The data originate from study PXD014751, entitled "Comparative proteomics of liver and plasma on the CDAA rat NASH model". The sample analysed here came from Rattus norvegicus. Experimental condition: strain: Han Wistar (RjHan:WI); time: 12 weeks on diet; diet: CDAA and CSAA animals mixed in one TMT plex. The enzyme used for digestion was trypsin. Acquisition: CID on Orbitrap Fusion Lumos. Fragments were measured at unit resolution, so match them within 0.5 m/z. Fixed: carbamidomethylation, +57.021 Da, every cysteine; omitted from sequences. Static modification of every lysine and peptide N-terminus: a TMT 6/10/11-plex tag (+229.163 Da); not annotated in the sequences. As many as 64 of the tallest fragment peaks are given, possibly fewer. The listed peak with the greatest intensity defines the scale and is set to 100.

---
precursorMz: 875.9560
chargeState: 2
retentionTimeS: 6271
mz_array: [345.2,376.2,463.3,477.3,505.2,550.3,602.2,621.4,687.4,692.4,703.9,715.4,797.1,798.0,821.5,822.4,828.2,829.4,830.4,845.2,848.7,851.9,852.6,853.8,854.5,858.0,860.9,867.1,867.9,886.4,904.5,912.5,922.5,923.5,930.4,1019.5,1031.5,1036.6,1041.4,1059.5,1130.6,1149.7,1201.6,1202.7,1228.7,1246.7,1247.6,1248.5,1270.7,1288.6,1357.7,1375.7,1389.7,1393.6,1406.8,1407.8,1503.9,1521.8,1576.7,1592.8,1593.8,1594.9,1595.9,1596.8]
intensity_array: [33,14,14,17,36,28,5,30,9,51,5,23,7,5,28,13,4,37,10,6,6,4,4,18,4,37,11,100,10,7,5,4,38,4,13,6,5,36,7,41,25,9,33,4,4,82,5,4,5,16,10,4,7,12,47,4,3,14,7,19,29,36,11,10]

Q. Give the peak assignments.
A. 376.2 is y1+ +K, 463.3 is y2+ +S, 550.3 is y3+ +S, 621.4 is y4+ +A, 692.4 is y5+ +A, 821.5 is y6+ +E, 922.5 is y7+ +T, 1036.6 is y8+ +N, 1149.7 is y9+ +L, 1246.7 is y10+ +P, 1406.8 is y11+ +C, 703.9 is y11++, 345.2 is b1+ +D, 505.2 is b2+ +C, 602.2 is b3+ +P, 715.4 is b4+ +L, 829.4 is b5+ +N, 930.4 is b6+ +T, 1059.5 is b7+ +E, 1130.6 is b8+ +A, 1201.6 is b9+ +A, 1288.6 is b10+ +S, 1375.7 is b11+ +S, 904.5 is y7-H2O+, 1019.5 is y8-NH3+, 1228.7 is y10-H2O+, 1389.7 is y11-NH3+, 912.5 is b6-H2O+, 1041.4 is b7-H2O+, 1270.7 is b10-H2O+, 1357.7 is b11-H2O+, 477.3 is a2+, 687.4 is a4+, 1031.5 is a7+, 867.1 is parent-H2O++, 822.4 is y6+ isotope, 830.4 is b5+ isotope, 923.5 is y7+ isotope, 1202.7 is b9+ isotope, 1247.6 is y10+ isotope, 1407.8 is y11+ isotope

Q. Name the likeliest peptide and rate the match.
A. DCPLNTEAASSK [99%]